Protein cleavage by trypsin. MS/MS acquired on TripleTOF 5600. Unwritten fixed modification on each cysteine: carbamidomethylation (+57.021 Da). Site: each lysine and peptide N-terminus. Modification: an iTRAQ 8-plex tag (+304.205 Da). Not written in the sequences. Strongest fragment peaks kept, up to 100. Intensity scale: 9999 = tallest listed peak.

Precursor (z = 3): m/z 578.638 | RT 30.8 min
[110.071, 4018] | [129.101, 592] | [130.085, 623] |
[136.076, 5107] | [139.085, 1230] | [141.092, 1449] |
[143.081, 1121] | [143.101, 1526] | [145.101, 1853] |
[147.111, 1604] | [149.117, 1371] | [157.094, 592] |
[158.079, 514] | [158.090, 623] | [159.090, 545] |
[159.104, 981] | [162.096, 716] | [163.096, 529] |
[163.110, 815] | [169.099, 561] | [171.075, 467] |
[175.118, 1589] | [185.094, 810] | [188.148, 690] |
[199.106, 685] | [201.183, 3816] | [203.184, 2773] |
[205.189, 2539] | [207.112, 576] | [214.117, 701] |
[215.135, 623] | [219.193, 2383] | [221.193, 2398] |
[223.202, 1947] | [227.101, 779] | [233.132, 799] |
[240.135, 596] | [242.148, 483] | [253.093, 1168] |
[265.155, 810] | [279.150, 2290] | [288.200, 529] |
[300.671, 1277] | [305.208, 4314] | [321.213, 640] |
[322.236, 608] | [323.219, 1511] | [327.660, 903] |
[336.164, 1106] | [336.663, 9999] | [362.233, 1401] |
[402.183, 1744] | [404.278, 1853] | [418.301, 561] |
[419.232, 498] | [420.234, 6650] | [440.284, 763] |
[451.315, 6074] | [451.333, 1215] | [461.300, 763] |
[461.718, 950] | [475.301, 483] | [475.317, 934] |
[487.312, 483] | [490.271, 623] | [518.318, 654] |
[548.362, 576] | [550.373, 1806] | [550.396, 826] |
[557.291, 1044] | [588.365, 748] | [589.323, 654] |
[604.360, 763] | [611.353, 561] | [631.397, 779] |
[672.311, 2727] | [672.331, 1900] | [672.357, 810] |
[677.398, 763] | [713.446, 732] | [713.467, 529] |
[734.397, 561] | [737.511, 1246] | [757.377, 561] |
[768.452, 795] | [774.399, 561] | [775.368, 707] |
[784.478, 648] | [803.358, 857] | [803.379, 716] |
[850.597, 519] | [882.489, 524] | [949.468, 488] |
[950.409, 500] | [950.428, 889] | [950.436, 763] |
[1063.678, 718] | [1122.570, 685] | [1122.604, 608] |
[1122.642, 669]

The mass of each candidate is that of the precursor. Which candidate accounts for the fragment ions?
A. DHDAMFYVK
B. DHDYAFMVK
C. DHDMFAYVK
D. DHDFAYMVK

C - DHDMFAYVK. For the b and y ions, the match counts are 9 for A, 8 for B, 12 for C and 8 for D.

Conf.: 99%
Labelled peaks: 110.071 is H immonium, 136.076 is Y immonium, 279.150 is b2++, 305.208 is intact tag, 327.660 is b3-H2O++, 336.663 is b3++, 402.183 is b4++, 420.234 is b1, 451.315 is y1, 550.373 is y2, 557.291 is b2, 589.323 is y7++, 672.331 is b3, 713.446 is y3, 775.368 is a4, 784.478 is y4, 803.358 is b4, 950.436 is b5